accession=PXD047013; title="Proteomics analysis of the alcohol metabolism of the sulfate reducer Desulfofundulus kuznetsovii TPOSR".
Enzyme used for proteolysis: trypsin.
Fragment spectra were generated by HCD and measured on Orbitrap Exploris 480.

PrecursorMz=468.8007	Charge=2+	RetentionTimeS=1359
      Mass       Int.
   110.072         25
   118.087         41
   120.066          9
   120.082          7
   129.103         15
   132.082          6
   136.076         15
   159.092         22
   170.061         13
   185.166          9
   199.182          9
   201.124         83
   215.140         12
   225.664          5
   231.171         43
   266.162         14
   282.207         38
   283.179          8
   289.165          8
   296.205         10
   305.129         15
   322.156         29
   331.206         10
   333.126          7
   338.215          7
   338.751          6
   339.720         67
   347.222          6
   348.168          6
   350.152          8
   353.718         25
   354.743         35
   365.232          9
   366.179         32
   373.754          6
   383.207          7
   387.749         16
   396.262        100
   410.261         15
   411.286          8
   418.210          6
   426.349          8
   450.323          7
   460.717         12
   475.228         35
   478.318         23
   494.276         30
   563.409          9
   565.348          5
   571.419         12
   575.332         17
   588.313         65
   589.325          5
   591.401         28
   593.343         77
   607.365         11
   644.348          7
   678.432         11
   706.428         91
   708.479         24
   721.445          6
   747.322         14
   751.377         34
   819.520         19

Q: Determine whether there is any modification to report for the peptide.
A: No, none.

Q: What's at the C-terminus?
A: V (valine).

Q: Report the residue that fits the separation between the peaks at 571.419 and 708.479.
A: The peaks are 137.060 apart, matching histidine (H) with residue mass 137.059.

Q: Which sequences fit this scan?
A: DIHKVILV
ID confidence: probable
Runners-up: DIHKVLLV, unlikely

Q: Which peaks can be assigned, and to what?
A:
118.087  y1
231.171  y2
571.419  y5
708.479  y6
354.743  y6²⁺
411.286  y7²⁺
366.179  b3
494.276  b4
593.343  b5
706.428  b6
353.718  b6²⁺
819.520  b7
410.261  b7²⁺
348.168  b3-H2O
575.332  b5-H2O
201.124  a2
565.348  a5
678.432  a6
266.162  int HK
365.232  int HKV
478.318  int IHKV
110.072  H immonium

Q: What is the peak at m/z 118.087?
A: Peak at m/z 118.087, assigned y1: the last residue (V), charge 1+.